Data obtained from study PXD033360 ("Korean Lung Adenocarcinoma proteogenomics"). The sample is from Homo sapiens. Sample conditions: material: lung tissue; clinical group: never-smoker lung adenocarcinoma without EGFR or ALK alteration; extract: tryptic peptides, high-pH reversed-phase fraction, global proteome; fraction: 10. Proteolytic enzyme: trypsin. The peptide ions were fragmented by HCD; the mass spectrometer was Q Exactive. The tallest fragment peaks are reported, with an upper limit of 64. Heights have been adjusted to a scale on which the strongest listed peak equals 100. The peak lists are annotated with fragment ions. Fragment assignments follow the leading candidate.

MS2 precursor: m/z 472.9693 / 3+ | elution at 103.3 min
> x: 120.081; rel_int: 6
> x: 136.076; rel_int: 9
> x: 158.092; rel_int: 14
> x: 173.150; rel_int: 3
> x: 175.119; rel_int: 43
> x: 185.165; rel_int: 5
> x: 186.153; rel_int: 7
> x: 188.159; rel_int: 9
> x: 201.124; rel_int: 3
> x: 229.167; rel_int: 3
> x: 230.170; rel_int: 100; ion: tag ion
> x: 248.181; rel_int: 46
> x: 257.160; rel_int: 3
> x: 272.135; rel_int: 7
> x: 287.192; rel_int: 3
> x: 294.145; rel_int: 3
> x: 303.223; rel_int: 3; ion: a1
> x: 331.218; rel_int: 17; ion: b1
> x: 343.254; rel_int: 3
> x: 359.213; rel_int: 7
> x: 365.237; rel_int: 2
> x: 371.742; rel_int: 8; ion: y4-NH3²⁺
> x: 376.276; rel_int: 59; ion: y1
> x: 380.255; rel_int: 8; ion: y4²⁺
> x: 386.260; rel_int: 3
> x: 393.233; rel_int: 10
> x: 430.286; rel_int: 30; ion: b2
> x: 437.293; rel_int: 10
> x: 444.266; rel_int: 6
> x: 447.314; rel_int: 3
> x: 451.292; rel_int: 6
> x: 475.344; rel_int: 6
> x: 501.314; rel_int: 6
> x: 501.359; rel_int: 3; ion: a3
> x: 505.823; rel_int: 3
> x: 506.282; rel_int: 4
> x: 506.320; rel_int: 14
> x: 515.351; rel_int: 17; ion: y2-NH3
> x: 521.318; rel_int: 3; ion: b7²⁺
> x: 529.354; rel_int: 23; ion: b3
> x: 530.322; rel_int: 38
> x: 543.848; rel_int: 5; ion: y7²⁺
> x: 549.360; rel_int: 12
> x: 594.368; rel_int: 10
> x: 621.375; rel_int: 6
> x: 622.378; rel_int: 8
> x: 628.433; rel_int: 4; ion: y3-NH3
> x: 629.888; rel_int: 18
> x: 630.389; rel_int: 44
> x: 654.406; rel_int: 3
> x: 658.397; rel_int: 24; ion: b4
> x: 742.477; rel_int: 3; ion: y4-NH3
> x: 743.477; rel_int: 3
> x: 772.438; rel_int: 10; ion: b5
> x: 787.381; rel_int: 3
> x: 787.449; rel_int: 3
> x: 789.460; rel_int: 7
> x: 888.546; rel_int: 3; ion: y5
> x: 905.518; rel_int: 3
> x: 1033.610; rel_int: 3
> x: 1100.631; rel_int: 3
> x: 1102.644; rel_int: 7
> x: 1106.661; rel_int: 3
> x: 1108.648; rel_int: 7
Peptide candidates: {"[+229.1629]-TVVENIRK[+229.1629]": 0.99}
Molecular formula: C57[13C]8H115N15[15N]2O17
Cleavages seen: 6 of 7
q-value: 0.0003
Protein match: Nuclear pore complex protein Nup107 (NUP107, P57740)
Taxon: Homo sapiens
Measured neutral mass: 1415.886 Da
Stretches of unproven order: I6-R7